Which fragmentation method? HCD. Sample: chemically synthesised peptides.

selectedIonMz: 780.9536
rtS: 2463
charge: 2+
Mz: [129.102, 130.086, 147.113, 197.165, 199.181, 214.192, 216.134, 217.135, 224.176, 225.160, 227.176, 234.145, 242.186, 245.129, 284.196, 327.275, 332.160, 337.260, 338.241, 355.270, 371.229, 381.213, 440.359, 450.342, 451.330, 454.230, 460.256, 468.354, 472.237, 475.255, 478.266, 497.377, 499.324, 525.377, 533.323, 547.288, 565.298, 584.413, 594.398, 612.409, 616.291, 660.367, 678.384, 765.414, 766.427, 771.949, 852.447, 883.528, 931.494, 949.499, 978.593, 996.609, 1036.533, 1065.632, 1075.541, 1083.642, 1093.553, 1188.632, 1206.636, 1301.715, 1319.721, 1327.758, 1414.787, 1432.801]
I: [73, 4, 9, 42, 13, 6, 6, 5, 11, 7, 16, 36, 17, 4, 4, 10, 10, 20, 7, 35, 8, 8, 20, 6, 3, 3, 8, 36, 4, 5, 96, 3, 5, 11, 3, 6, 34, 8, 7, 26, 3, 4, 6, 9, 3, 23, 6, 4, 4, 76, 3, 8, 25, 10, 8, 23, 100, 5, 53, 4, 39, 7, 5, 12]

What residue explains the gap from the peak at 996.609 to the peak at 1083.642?
The match is serine (S): gap 87.033, residue mass 87.032.

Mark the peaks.
129.102 y1-H2O, 130.086 y1-NH3, 147.113 y1, 199.181 int LL-CO, 214.192 a2, 216.134 y2-H2O, 217.135 int PF-CO, 224.176 b2-H2O, 225.160 b2-NH3, 227.176 int LL, 234.145 y2, 242.186 b2, 245.129 int PF, 284.196 int LLG, 327.275 a3, 332.160 int SPF, 337.260 b3-H2O, 338.241 b3-NH3, 355.270 b3, 371.229 int LLGS, 381.213 y3, 440.359 a4, 450.342 b4-H2O, 451.330 b4-NH3, 460.256 y4-H2O, 468.354 b4, 472.237 int PSSLS, 475.255 y9^2, 478.266 y4, 525.377 b5, 533.323 b11-H2O^2, 565.298 y5, 584.413 a6, 594.398 b6-H2O, 612.409 b6, 660.367 y13^2, 678.384 y6, 765.414 y7, 771.949 precursor-H2O^2, 852.447 y8, 883.528 b9, 931.494 y9-H2O, 949.499 y9, 978.593 b10-H2O, 996.609 b10, 1036.533 y10, 1065.632 b11-H2O, 1075.541 y11-H2O, 1083.642 b11, 1093.553 y11, 1188.632 y12-H2O, 1206.636 y12, 1301.715 y13-H2O, 1319.721 y13, 1327.758 b13, 1414.787 b14, 1432.801 y14

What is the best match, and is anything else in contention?
- KLLLGSPSSLSPFSK (secure)